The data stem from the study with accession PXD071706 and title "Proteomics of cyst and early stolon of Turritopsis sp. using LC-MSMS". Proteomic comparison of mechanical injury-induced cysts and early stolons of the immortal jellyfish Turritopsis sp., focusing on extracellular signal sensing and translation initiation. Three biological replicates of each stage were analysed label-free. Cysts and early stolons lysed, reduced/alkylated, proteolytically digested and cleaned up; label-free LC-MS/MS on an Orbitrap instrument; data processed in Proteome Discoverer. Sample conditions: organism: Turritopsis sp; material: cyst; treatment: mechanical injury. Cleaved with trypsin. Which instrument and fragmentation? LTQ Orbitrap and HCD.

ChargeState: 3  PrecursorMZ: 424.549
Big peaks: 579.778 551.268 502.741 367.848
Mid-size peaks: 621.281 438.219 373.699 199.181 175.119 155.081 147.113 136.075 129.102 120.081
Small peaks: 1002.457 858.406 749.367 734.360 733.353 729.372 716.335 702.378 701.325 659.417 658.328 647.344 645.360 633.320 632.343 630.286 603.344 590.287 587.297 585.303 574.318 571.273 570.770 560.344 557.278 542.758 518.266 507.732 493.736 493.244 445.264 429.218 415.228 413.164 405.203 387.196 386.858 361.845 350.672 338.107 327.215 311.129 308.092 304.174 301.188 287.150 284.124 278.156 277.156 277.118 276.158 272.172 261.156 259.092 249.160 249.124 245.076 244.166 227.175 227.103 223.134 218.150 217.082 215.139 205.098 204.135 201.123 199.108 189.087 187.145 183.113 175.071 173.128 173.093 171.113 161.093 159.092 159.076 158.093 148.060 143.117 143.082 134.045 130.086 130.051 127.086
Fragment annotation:
y1 +R	175.119
y3 +NR	445.264
y3 2+	223.134
y6 2+ +ATE	373.699
y7 2+ +E	438.219
y8 2+ +E	502.741
y9 2+ +P	551.268
y9 3+	367.848
y10 2+ +G	579.778
y10 3+	386.858
b2 +LG	171.113
y1-NH3	158.093
y4-NH3	557.278
y5-NH3	658.328
y7-NH3	858.406
y7-H2O 2+	429.218
y8-H2O 2+	493.736
y9-NH3 2+	542.758
y10-H2O 2+	570.770
a2	143.117
internal GP-CO	127.086
internal GP	155.081
internal AT	173.093
internal PE-CO	199.108
internal PE	227.103
internal EE	259.092
internal GPE	284.124
internal GPEE	413.164
Candidate peptides: {"LGPEEATENRR": "high, 99%"}
PTMs: none
Monoisotopic mass: 1270.6266 Da
Matched intensity: 55%
Bonds covered: 7 of 10
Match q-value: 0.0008
Cleavage: one end was not made by the enzyme
Stretches of unproven order: A6-E8, N9-R10